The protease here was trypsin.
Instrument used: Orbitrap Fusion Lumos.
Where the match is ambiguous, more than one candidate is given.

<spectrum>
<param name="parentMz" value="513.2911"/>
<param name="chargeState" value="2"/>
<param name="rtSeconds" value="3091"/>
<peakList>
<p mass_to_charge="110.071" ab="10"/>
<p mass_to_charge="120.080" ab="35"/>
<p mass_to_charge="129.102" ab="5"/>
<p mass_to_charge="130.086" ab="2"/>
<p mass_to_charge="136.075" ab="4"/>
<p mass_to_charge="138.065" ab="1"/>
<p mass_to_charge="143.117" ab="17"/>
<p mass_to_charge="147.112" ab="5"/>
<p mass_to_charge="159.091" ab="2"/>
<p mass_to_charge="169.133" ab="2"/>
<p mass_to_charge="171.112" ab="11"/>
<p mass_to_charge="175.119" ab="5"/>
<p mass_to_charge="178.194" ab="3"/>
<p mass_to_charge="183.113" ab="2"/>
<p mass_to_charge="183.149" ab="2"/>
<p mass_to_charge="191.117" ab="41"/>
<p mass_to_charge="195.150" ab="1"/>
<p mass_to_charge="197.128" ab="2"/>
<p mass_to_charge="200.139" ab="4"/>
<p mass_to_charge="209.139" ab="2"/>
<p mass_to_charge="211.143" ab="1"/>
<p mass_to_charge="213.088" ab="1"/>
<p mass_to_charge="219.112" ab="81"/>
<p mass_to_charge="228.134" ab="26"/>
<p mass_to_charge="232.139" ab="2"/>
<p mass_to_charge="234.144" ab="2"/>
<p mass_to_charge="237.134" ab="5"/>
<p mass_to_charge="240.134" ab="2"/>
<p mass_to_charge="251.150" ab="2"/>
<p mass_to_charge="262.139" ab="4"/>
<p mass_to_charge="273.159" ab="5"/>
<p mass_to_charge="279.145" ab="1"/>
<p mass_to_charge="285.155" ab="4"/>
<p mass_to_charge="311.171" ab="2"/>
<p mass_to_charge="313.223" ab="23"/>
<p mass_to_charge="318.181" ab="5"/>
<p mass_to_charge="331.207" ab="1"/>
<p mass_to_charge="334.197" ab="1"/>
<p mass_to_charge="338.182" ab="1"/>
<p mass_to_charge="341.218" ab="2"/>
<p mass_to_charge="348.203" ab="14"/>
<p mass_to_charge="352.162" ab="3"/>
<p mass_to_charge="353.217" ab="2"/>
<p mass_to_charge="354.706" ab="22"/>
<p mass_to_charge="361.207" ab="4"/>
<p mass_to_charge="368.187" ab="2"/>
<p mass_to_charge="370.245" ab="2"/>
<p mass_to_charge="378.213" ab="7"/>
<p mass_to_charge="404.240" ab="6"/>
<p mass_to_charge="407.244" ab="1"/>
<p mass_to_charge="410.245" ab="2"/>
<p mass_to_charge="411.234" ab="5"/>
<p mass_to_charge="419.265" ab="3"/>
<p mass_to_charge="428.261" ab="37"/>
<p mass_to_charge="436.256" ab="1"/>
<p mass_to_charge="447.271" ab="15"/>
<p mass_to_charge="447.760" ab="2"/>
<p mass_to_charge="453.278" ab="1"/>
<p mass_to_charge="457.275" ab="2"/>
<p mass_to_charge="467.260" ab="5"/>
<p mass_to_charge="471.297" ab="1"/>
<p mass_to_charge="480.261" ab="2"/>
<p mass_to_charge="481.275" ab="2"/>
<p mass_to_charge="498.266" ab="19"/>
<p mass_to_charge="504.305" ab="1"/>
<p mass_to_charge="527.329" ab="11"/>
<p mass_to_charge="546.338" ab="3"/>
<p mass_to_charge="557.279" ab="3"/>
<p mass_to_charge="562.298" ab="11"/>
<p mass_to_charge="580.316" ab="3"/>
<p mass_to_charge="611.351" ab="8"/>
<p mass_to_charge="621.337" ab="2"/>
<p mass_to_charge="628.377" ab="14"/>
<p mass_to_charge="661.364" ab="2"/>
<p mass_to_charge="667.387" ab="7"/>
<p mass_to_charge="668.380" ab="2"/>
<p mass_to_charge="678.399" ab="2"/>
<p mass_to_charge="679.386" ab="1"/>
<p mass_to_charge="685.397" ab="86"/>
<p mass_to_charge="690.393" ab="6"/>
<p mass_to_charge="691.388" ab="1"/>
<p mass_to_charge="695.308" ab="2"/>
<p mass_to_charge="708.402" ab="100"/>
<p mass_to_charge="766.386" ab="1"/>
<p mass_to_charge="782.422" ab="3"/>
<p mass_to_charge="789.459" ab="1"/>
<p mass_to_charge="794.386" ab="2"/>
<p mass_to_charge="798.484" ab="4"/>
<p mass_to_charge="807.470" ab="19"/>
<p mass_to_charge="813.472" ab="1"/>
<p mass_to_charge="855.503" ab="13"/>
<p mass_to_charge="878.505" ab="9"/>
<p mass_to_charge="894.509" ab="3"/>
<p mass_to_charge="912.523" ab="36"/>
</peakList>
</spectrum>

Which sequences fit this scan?
FAVPLHVDK 0.99

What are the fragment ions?
110.071 imm(H)
120.080 imm(F)
129.102 y1-H2O+
130.086 y1-NH3+
143.117 int AV-CO
147.112 y1+
169.133 int VP-CO
171.112 int AV
183.149 int PL-CO
191.117 a2+
197.128 int VP
209.139 int HV-CO
211.143 int PL
219.112 b2+
237.134 int HV
251.150 int LH
262.139 y2+
318.181 b3+
348.203 int PLH
352.162 int HVD
354.706 y6++
361.207 y3+
404.240 y7++
447.271 int VPLH
498.266 y4+
562.298 int PLHVD
611.351 y5+
690.393 y6-H2O+
708.402 y6+
789.459 y7-H2O+
807.470 y7+
878.505 y8+

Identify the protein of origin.
Beta,beta-carotene 15,15'-dioxygenase (BCO1, Q9HAY6), residues 359 to 367.